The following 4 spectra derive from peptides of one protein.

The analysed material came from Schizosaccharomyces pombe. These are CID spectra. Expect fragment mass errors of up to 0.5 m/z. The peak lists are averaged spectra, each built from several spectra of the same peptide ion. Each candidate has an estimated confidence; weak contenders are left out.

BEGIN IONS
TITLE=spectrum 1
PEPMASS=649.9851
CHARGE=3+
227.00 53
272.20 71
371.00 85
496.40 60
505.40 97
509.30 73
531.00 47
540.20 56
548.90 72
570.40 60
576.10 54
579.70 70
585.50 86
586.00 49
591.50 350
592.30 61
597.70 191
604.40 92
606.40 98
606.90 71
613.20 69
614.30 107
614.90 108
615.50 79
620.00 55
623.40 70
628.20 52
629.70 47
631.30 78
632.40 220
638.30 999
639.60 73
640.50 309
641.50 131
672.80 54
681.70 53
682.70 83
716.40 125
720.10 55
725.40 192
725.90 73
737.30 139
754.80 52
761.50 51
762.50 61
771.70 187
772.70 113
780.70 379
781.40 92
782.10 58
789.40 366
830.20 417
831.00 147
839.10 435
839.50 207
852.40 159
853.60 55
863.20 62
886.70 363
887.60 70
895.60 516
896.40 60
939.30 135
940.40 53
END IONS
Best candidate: SALVQSHQGTSDVENTFK - 99%
Peak identities:
509.30 → y4
638.30 → y5
737.30 → y6
852.40 → y7
939.30 → y8
613.20 → y11^2
681.70 → y12^2
725.40 → y13^2
789.40 → y14^2
839.10 → y15^2
895.60 → y16^2
272.20 → b3
371.00 → b4
505.40 → b10^2
548.90 → b11^2
606.40 → b12^2
604.40 → y11-H2O^2
716.40 → y13-H2O^2
853.60 → y7+i
940.40 → y8+i

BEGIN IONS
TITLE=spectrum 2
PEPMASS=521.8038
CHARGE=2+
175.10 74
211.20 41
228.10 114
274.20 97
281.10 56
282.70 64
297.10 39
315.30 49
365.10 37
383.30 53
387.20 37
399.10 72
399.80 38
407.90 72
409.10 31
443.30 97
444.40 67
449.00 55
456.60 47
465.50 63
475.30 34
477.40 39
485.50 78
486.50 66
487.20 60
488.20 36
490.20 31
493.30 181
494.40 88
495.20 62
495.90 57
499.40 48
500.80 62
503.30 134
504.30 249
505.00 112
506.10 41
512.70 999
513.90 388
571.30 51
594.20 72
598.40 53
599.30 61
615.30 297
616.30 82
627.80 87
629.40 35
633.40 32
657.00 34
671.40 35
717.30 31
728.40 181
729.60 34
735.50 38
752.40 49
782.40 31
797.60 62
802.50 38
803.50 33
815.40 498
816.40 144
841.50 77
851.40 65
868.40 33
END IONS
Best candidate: LNSLNNLVR - 99%
Peak identities:
175.10 → y1
274.20 → y2
387.20 → y3
615.30 → y5
728.40 → y6
815.40 → y7
228.10 → b2
868.40 → b8
297.10 → b3-H2O
752.40 → b7-NH3
851.40 → b8-NH3
512.70 → prec-H2O^2
616.30 → y5+i
729.60 → y6+i
816.40 → y7+i

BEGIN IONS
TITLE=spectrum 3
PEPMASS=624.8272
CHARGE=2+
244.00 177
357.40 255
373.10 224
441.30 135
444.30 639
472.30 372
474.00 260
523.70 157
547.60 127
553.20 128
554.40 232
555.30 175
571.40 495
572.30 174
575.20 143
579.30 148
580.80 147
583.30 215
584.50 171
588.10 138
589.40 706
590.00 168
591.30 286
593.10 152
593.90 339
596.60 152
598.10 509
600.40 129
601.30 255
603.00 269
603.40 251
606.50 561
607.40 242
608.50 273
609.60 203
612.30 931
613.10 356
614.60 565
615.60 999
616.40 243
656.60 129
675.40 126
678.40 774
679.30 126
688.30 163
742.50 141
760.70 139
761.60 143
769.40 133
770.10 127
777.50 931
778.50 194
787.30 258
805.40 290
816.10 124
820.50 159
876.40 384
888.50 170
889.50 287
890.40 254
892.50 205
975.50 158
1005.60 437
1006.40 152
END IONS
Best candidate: NEEVVSFSPLK - 99%
Peak identities:
357.40 → y3
444.30 → y4
591.30 → y5
678.40 → y6
777.50 → y7
876.40 → y8
1005.60 → y9
244.00 → b2
373.10 → b3
472.30 → b4
571.40 → b5
805.40 → b7
892.50 → b8
553.20 → b5-H2O
787.30 → b7-H2O
615.60 → prec-H2O^2
572.30 → b5+i
679.30 → y6+i
778.50 → y7+i
1006.40 → y9+i

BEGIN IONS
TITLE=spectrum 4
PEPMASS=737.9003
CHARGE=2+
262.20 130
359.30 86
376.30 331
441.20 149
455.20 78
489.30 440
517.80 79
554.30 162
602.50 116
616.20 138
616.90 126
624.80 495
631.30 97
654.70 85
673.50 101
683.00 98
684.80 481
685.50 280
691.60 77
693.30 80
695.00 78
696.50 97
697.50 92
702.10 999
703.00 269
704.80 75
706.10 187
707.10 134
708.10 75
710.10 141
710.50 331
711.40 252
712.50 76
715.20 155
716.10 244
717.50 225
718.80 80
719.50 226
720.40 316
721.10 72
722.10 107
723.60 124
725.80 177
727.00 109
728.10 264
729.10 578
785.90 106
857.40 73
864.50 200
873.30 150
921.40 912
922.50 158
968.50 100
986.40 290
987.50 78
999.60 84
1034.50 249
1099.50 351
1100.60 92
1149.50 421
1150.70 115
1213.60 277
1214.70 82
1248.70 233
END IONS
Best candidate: IIVDLGM(+15.99)DILNSR - 99%
Peak identities:
262.20 → y2
376.30 → y3
489.30 → y4
602.50 → y5
717.50 → y6
864.50 → y7
921.40 → y8
1034.50 → y9
517.80 → y9^2
1149.50 → y10
1248.70 → y11
624.80 → y11^2
441.20 → b4
554.30 → b5
873.30 → b8
986.40 → b9
1099.50 → b10
1213.60 → b11
968.50 → b9-H2O
729.10 → prec-H2O^2
922.50 → y8+i
987.50 → b9+i
1100.60 → b10+i
1150.70 → y10+i
1214.70 → b11+i

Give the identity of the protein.
Nucleoporin nup132 (nup132, Q9UTH0).

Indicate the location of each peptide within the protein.
NEEVVSFSPLK (10-20), IIVDLGMDILNSR (494-506), LNSLNNLVR (525-533), SALVQSHQGTSDVENTFK (694-711).

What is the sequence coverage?
51 of 1162 residues covered (4%).